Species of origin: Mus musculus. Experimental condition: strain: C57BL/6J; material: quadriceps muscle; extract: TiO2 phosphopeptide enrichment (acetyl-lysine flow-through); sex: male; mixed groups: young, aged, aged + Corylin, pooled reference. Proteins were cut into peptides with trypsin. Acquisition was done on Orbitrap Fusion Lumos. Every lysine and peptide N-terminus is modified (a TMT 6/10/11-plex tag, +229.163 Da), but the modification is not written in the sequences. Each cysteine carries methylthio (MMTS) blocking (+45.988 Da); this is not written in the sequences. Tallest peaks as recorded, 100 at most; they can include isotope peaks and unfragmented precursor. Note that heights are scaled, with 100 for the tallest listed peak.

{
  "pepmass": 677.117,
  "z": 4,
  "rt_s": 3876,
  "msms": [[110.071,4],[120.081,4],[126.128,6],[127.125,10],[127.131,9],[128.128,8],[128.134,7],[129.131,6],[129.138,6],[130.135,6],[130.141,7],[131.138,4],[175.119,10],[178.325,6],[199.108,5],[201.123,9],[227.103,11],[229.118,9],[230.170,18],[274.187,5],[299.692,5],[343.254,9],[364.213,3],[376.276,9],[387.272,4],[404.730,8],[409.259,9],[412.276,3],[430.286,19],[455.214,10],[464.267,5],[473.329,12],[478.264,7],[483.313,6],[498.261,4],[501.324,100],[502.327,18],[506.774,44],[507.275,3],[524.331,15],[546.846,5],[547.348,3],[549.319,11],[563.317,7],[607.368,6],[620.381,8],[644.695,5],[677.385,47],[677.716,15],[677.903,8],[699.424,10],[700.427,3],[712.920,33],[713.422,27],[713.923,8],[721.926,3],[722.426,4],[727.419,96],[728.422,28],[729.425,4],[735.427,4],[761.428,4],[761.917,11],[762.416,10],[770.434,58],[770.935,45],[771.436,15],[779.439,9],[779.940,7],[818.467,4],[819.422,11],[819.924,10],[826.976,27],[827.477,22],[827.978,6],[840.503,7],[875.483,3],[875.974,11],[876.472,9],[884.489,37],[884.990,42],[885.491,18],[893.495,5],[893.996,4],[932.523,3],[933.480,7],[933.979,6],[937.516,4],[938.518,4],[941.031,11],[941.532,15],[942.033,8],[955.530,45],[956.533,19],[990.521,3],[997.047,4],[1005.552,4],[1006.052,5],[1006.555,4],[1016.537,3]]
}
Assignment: LSAPELDIDANFKQT[+79.9663]HIVR
Certainty: almost certain
Modifications: phosphorylation on T15 | Formula: C112[13C]8H196N29[15N]2O37P | Matched intensity: 77% | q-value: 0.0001 | Protein: Titin (Ttn, A2ASS6)
Fragment ions: 175.12 (y1); 274.19 (y2); 387.27 (y3); 524.33 (y4); 819.42 (y11²⁺); 933.48 (y13²⁺); 343.25 (b1); 430.29 (b2); 501.32 (b3); 727.42 (b5); 840.50 (b6); 955.53 (b7); 607.37 (y5-H3PO4); 735.43 (y6-H3PO4); 546.85 (y7-H3PO4²⁺); 620.38 (y8-H3PO4²⁺); 712.92 (y10-H3PO4²⁺); 770.43 (y11-H3PO4²⁺); 826.98 (y12-H3PO4²⁺); 884.49 (y13-H3PO4²⁺); 941.03 (y14-H3PO4²⁺); 1005.55 (y15-H3PO4²⁺); 412.28 (b2-H2O); 483.31 (b3-H2O); 937.52 (b7-H2O); 473.33 (a3); 699.42 (a5); 199.11 (internal-PE-CO); 201.12 (internal-LD-CO); 227.10 (internal-PE); 229.12 (internal-LD); 455.21 (internal-PELD); 110.07 (imm H); 120.08 (imm F); 230.17 (tag ion); 126.13 (reporter); 127.13 (reporter); 127.13 (reporter); 128.13 (reporter); 128.13 (reporter); 129.13 (reporter); 129.14 (reporter); 130.14 (reporter); 130.14 (reporter); 131.14 (reporter); 502.33 (b3 13C); 547.35 (y7-H3PO4²⁺ 13C); 700.43 (a5 13C); 713.42 (y10-H3PO4²⁺ 13C); 713.92 (y10-H3PO4²⁺ 13C2); 728.42 (b5 13C); 729.43 (b5 13C2); 770.94 (y11-H3PO4²⁺ 13C); 771.44 (y11-H3PO4²⁺ 13C2); 819.92 (y11²⁺ 13C); 827.48 (y12-H3PO4²⁺ 13C); 827.98 (y12-H3PO4²⁺ 13C2); 884.99 (y13-H3PO4²⁺ 13C); 885.49 (y13-H3PO4²⁺ 13C2); 933.98 (y13²⁺ 13C); 938.52 (b7-H2O 13C); 941.53 (y14-H3PO4²⁺ 13C); 942.03 (y14-H3PO4²⁺ 13C2); 956.53 (b7 13C); 1006.05 (y15-H3PO4²⁺ 13C); 1006.56 (y15-H3PO4²⁺ 13C2)